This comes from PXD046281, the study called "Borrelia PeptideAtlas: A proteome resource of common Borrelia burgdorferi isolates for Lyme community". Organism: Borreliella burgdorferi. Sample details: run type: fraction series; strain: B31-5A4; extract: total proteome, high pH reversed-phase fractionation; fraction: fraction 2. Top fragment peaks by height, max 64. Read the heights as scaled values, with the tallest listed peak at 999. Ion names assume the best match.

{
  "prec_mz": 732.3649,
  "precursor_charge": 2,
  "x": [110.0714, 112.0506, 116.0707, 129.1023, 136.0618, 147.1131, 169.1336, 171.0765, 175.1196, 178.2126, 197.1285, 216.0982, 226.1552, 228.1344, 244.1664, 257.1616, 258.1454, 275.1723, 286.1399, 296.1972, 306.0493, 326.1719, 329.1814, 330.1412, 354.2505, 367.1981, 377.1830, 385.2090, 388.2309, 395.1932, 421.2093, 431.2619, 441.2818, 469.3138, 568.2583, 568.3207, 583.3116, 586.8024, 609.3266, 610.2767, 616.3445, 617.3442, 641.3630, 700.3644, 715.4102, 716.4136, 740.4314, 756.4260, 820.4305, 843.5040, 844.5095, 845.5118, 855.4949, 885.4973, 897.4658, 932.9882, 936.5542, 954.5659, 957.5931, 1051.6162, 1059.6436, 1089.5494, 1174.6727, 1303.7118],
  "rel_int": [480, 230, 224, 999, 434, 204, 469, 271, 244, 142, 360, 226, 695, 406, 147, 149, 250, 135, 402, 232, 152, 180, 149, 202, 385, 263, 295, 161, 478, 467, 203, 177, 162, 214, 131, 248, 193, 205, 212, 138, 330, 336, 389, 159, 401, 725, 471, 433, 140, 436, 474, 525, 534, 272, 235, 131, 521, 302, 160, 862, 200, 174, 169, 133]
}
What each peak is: none made
Putative peptide: no peptide assigned